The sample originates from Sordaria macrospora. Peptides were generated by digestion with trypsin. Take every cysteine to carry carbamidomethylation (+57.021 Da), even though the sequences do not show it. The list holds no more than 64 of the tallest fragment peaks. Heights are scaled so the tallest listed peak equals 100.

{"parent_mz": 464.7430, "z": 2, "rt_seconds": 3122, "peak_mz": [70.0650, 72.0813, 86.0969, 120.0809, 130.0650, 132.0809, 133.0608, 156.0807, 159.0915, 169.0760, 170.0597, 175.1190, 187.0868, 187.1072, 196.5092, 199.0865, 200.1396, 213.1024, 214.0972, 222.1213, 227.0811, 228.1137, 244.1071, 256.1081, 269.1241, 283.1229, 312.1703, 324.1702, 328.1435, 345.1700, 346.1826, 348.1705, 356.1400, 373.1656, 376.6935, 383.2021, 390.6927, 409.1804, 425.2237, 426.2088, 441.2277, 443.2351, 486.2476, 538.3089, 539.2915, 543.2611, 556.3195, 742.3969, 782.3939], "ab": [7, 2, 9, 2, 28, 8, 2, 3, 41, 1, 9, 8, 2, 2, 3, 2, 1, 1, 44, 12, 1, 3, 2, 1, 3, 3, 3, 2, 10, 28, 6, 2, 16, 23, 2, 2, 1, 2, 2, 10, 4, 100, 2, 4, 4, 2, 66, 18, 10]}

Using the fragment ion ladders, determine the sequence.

Precursor m/z 464.7430 at 2+ works out to 927.471 Da neutral mass.

With water plus a proton (19.018) as the starting point, the y ladder from the C-terminus reads:
y1 175.1190: +156.1012 = R
y3 346.1826: +171.0636 = a mass that would fit G + N
y4 443.2351: +97.0525 = P
y5 556.3195: +113.0844 = L/I
y6 742.3969: +186.0774 = W
How far from the last y ion to MH+? 186.08 = W

b fragments, read from the N-terminus, starting with one proton (1.007):
b2 373.1656: +372.1583 = a mass that would fit W + W
b3 486.2476: +113.0820 = L/I

From these steps alone: WWLP(171.0636 Da)R. L stands for leucine or isoleucine, which have the same mass.

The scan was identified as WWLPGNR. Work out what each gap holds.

Gap 171.0636 -> GN (171.064)
Peptide mass: 927.472 Da (calculated).

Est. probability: 99%
Peak identities: 443.2351 y4, 556.3195 y5, 159.0915 immonium W, 345.1700 a2, 373.1656 b2, 742.3969 y6, 222.1213 y4++, 426.2088 y4-NH3, 86.0969 immonium L/I, 175.1190 y1, 70.0650 immonium P, 346.1826 y3, 539.2915 y5-NH3, 269.1241 internal PGN, 425.2237 y4-H2O, 486.2476 b3